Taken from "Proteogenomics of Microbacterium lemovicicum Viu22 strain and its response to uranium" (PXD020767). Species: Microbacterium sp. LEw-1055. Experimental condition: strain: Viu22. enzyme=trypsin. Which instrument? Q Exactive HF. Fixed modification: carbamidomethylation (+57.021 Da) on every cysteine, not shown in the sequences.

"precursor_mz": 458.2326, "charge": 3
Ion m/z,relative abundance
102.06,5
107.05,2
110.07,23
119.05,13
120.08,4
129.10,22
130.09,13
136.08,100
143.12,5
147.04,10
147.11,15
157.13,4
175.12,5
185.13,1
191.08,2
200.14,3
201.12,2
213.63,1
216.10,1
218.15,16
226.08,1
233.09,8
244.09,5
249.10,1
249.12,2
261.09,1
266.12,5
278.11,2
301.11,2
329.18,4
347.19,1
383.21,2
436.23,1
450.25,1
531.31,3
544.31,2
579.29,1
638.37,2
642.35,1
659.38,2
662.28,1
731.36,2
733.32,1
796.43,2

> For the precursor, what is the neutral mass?
In daltons, 1371.676, from (m/z − 1.00728) × 3.

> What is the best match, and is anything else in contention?
YNEGIHQAIEAK - firm

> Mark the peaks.
imm(Y) = 136.08 | imm(H) = 110.07 | y1-H2O = 129.10 | y2 = 218.15 | y1 = 147.11 | y1-NH3 = 130.09 | HQ internal = 266.12 | NE internal = 244.09 | imm(E) = 102.06 | y3-H2O = 329.18 | AI-CO internal = 157.13 | y2-H2O = 200.14 | y5 = 531.31 | y7 = 796.43 | NEG internal = 301.11 | y2-NH3 = 201.12 | b2 = 278.11 | IHQA internal = 450.25 | b2-NH3 = 261.09 | y6-NH3 = 642.35 | NE-H2O internal = 226.08 | AI internal = 185.13 | y3 = 347.19 | NE-CO internal = 216.10

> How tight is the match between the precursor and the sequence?
m/z calculated: 458.2334. Resulting error: -1.7 ppm.

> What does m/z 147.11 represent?
Assignment for m/z 147.11: y1, i.e. the last residue (K), charge 1+.

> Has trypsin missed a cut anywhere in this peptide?
Zero missed sites.

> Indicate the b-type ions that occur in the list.
b2.